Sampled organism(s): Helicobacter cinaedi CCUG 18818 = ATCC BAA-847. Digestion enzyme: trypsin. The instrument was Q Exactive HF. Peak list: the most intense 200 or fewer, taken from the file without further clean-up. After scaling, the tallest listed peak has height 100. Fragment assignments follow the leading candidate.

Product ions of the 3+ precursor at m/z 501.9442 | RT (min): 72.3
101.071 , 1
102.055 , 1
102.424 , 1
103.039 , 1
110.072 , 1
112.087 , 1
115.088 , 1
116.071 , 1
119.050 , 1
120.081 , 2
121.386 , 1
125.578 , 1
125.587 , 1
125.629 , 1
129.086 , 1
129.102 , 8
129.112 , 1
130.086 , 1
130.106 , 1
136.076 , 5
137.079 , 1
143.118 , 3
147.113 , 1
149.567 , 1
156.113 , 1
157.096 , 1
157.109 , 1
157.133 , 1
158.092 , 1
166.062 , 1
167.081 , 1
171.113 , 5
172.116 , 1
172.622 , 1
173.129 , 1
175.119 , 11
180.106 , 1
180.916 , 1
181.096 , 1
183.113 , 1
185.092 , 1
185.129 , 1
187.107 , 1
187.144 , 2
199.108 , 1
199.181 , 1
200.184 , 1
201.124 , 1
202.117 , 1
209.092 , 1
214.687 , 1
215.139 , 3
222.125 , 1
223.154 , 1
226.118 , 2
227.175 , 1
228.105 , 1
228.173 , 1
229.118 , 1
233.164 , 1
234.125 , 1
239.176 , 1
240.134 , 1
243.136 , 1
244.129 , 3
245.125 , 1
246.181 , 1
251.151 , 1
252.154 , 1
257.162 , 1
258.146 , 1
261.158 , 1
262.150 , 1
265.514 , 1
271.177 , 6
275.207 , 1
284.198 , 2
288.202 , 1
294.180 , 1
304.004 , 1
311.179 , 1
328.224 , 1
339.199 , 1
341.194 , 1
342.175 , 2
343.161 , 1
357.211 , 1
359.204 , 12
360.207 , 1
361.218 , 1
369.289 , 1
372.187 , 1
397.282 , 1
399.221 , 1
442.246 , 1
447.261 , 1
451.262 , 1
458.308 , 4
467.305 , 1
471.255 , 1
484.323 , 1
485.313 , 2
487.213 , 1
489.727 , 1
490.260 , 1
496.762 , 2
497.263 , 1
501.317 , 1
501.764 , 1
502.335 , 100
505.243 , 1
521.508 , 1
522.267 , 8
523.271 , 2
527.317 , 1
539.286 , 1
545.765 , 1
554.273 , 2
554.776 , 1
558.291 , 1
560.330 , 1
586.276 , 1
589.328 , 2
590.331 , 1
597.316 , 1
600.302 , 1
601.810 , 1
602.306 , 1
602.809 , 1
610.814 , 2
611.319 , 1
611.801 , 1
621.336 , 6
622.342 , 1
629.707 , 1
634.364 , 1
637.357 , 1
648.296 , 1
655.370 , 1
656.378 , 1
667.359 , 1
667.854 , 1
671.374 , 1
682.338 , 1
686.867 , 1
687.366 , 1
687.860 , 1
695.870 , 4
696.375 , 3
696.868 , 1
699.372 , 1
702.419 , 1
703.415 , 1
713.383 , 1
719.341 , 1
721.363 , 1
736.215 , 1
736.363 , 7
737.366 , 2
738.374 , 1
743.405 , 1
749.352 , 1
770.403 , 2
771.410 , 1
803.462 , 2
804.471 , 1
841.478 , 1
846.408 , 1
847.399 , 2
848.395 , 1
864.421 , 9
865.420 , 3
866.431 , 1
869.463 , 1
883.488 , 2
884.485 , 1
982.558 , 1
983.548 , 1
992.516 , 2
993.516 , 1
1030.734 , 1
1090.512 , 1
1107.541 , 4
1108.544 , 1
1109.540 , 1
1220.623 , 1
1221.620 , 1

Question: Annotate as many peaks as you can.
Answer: immonium Q (101.071) | immonium R-NH3 (112.087) | immonium R (129.112) | immonium Y (136.076) | immonium Y iso1 (137.079) | a2+ (143.118) | int PS-CO (157.096) | y1-H2O+ (157.109) | y1-NH3+ (158.092) | int PS-H2O (167.081) | b2+ (171.113) | b2+ iso1 (172.116) | y1+ (175.119) | y3++ (180.106) | int PS (185.092) | int LL-CO (199.181) | int LL-CO iso1 (200.184) | int LD-CO (201.124) | int LL (227.175) | int LD (229.118) | int DK (244.129) | y2-NH3+ (245.125) | int KQ (257.162) | y2+ (262.150) | b3+ (284.198) | y3-H2O+ (341.194) | y3-NH3+ (342.175) | int QDV (343.161) | int LDK (357.211) | y3+ (359.204) | y3+ iso1 (360.207) | a4+ (369.289) | int DKQ (372.187) | b4+ (397.282) | int GLLD (399.221) | b8++ (442.246) | int KQDV (471.255) | int DKQD (487.213) | y8++ (496.762) | y8++ iso1 (497.263) | y4-NH3+ (505.243) | y4+ (522.267) | y4+ iso1 (523.271) | y9-NH3++ (545.765) | y9++ (554.273) | y9++ iso1 (554.776) | y10-H2O++ (601.810) | y10-NH3++ (602.306) | y10-NH3++ iso1 (602.809) | y10++ (610.814) | y10++ iso1 (611.319) | y5+ (621.336) | y5+ iso1 (622.342) | y11++ (667.359) | y12-H2O++ (686.867) | y12-H2O++ iso1 (687.366) | y12++ (695.870) | y12++ iso1 (696.375) | y6-NH3+ (719.341) | y6+ (736.363) | y6+ iso1 (737.366) | y6+ iso2 (738.374) | y7-H2O+ (846.408) | y7-NH3+ (847.399) | y7-NH3+ iso1 (848.395) | y7+ (864.421) | y7+ iso1 (865.420) | y7+ iso2 (866.431) | b8+ (883.488) | b8+ iso1 (884.485) | b9+ (982.558) | y8+ (992.516) | y8+ iso1 (993.516) | y9-NH3+ (1090.512) | y9+ (1107.541) | y9+ iso1 (1108.544) | y9+ iso2 (1109.540) | y10+ (1220.623) | y10+ iso1 (1221.620)

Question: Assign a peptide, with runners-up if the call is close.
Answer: IGLLDKQDVYPSR [high, 99%]

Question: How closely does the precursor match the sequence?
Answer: Referenced to the computed m/z of 501.9437, the error is +1.0 ppm.

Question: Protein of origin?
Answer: Probable ABC transporter ATP-binding protein PEB1C (glnQ, A0AAI8MLV4), residues 128 to 140.

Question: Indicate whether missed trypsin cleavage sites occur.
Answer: 1: after K6.